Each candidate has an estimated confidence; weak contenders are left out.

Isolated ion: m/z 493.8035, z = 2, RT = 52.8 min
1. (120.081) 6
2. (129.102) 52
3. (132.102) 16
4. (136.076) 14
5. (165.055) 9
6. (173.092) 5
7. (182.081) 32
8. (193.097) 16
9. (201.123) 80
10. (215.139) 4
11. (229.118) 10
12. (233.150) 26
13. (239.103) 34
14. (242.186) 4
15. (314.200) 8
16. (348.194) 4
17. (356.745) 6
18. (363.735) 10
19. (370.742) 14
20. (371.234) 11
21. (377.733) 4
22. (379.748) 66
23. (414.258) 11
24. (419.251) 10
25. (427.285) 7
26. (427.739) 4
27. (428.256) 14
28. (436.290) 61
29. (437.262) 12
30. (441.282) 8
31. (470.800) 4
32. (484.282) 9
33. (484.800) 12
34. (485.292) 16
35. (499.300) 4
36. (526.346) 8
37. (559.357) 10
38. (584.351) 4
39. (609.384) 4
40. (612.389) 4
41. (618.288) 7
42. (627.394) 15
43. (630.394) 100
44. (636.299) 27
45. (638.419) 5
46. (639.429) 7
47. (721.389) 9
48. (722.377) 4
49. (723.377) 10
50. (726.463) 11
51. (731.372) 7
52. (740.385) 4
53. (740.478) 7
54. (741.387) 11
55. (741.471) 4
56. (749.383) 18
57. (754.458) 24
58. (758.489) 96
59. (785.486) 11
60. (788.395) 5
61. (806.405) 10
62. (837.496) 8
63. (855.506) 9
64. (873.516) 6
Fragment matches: y(1) = 132.102, y(2) = 233.150, y(5) = 559.357, y(6) = 630.394, y(7) = 758.489, y(7) 2+ = 379.748, y(8) 2+ = 436.290, b(2) = 229.118, b(5) = 584.351, b(7) = 754.458, b(7) 2+ = 377.733, b(8) = 855.506, y(2)-H2O = 215.139, y(6)-H2O = 612.389, y(7)-H2O = 740.478, y(7)-H2O 2+ = 370.742, y(7)-NH3 2+ = 371.234, y(8)-H2O 2+ = 427.285, b(8)-H2O = 837.496, b(8)-H2O 2+ = 419.251, a(2) = 201.123, a(7) = 726.463, precursor-H2O 2+ = 484.800, precursor-NH3 2+ = 485.292, internal LK = 242.186
Proposed peptide: DLKARGLTL (confident)
Molecular formula: C43H79N13O13; Monoisotopic mass: 985.5920 Da; Precursor error: +0.4 ppm; Share of listed intensity explained: 59%; Bond coverage: 7 of 8; Source protein: Transferrin receptor protein 2 (TFR2, Q9UP52); Residues: 663-671; Protein's organism: Homo sapiens; Measured neutral mass: 985.592 Da

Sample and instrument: The specimen is from Homo sapiens. Experimental condition: extract: HLA-I bound peptides (immunoprecipitation). The peptides under study were measured in the absence of a protease digestion step. MS2 spectra: HCD, acquired on Orbitrap Fusion Lumos.